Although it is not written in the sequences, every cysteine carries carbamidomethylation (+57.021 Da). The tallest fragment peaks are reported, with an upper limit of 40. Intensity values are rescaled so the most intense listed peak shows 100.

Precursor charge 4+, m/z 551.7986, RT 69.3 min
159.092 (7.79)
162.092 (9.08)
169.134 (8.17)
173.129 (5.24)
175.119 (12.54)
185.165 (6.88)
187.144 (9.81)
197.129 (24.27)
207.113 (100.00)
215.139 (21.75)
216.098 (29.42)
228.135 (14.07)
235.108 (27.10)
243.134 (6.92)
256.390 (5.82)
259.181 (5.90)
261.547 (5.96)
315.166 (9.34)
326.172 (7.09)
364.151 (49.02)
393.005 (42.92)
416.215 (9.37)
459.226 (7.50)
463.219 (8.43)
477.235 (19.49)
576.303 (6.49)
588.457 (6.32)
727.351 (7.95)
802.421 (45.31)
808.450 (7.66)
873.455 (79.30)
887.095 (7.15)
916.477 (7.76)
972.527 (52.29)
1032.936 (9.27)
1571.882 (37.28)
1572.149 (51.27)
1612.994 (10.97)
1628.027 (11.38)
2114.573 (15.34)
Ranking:
  SFEIVQITSQVVAGTNHFVK (highly likely, 90%)
Molecular formula: C100H158N26O30
Error: +0.7 ppm
Explained intensity: 63%
Annotation: 187.144 internal-IT-CO, 197.129 y3²⁺, 207.113 a2, 215.139 internal-IT, 216.098 internal-SQ, 228.135 internal-VQ, 235.108 b2, 243.134 internal-EI, 315.166 internal-SQV, 364.151 b3, 416.215 internal-TSQV, 459.226 b4-H2O, 477.235 b4, 576.303 b5, 802.421 y7, 873.455 y8, 972.527 y9

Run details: Sample species: Schistosoma mansoni. Conditions of this sample: material: esophageal fragment; time: adult, 45 days after mouse infection. Cleavage enzyme: trypsin.